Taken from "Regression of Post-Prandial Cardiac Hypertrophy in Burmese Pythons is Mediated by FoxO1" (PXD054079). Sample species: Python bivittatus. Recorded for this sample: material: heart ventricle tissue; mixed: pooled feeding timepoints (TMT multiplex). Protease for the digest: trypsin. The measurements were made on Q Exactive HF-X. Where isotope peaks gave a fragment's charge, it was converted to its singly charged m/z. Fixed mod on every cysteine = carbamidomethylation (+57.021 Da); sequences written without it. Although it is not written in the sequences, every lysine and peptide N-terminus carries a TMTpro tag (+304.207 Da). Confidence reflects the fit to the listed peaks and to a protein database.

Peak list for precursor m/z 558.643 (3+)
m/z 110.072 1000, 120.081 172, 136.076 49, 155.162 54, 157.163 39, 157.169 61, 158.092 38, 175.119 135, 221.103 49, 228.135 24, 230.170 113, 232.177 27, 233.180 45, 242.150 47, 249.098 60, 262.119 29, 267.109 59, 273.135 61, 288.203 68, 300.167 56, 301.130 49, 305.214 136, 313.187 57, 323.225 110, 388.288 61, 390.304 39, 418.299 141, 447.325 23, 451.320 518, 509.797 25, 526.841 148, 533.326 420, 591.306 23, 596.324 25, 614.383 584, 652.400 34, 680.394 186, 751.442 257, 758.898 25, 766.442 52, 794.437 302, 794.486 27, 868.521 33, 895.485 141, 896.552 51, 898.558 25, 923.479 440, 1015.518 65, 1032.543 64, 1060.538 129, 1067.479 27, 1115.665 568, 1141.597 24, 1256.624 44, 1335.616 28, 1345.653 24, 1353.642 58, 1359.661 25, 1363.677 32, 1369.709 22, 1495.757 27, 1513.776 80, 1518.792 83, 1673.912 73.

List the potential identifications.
{"LDFNEHYK": "99%"}

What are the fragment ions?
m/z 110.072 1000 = imm. H, 120.081 172 = imm. F, 136.076 49 = imm. Y, 155.162 54 = ?, 157.163 39 = ?, 157.169 61 = ?, 158.092 38 = ?, 175.119 135 = ?, 221.103 49 = ?, 228.135 24 = ?, 230.170 113 = ?, 232.177 27 = ?, 233.180 45 = ?, 242.150 47 = ?, 249.098 60 = internal EH-18, 262.119 29 = internal FN, 267.109 59 = internal EH, 273.135 61 = internal HY-28, 288.203 68 = ?, 300.167 56 = ?, 301.130 49 = internal HY, 305.214 136 = whole tag, 313.187 57 = ?, 323.225 110 = ?, 388.288 61 = ?, 390.304 39 = a1, 418.299 141 = b1, 447.325 23 = ?, 451.320 518 = y1, 509.797 25 = ?, 526.841 148 = ?, 533.326 420 = b2, 591.306 23 = ?, 596.324 25 = ?, 614.383 584 = y2, 652.400 34 = a3, 680.394 186 = b3, 751.442 257 = y3, 758.898 25 = ?, 766.442 52 = a4, 794.437 302 = b4, 794.486 27 = ?, 868.521 33 = ?, 895.485 141 = a5, 896.552 51 = ?, 898.558 25 = ?, 923.479 440 = b5, 1015.518 65 = ?, 1032.543 64 = a6, 1060.538 129 = b6, 1067.479 27 = ?, 1115.665 568 = ?, 1141.597 24 = y6, 1256.624 44 = y7, 1335.616 28 = ?, 1345.653 24 = ?, 1353.642 58 = ?, 1359.661 25 = ?, 1363.677 32 = ?, 1369.709 22 = ?, 1495.757 27 = ?, 1513.776 80 = ?, 1518.792 83 = ?, 1673.912 73 = precursor.

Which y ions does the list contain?
y1, y2, y3, y6 and y7.